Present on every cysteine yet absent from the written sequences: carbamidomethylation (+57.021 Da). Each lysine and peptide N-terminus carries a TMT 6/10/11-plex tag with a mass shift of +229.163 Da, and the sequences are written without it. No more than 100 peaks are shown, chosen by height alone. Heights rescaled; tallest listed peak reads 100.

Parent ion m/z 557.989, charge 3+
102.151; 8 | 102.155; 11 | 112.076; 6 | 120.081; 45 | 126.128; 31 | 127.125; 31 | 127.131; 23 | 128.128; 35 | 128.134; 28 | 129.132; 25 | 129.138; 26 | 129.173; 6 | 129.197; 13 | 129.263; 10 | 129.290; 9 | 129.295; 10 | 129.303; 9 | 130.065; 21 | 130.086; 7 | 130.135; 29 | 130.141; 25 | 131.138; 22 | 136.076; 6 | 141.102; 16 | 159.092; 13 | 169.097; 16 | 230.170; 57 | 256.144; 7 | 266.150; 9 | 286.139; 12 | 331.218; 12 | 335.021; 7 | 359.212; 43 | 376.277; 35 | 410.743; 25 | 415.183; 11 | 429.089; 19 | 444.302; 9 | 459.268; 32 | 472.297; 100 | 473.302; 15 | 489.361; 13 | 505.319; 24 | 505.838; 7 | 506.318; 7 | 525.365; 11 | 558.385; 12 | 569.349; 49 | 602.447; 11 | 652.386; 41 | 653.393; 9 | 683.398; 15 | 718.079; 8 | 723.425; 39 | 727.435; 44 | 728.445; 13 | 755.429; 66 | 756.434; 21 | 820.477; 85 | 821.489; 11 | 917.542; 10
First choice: ELPWPPAFEK (99%)
Modifications: only the fixed ones; Molecular formula: C76[13C]8H124N14[15N]2O19; Bond coverage: 9 of 9; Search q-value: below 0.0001; Measured neutral mass: 1670.945 Da
What each peak is: 120.081 is immonium F, 126.128 is reporter ion, 127.125 is reporter ion, 127.131 is reporter ion, 128.128 is reporter ion, 128.134 is reporter ion, 129.132 is reporter ion, 129.138 is reporter ion, 130.135 is reporter ion, 130.141 is reporter ion, 131.138 is reporter ion, 141.102 is int PA-CO, 159.092 is immonium W, 169.097 is int PA, 230.170 is cleaved tag, 266.150 is int PPA, 331.218 is a1, 359.212 is b1, 376.277 is y1, 410.743 is y5++, 444.302 is a2, 459.268 is y6++, 472.297 is b2, 473.302 is b2 iso1, 505.319 is y2, 506.318 is y2 iso1, 569.349 is b3, 652.386 is y3, 653.393 is y3 iso1, 723.425 is y4, 727.435 is a4, 755.429 is b4, 756.434 is b4 iso1, 820.477 is y5

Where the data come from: The sample material stems from Rattus norvegicus. Conditions of this sample: strain: INS-1E; material: cell lysate; medium: Krebs-Ringer bicarbonate HEPES buffer; multiplexed conditions: high glucose 16.7 mM and low glucose 2.5 mM at 5, 30 and 60 min. Digestion was done with trypsin. Spectra were acquired on LTQ Orbitrap Elite.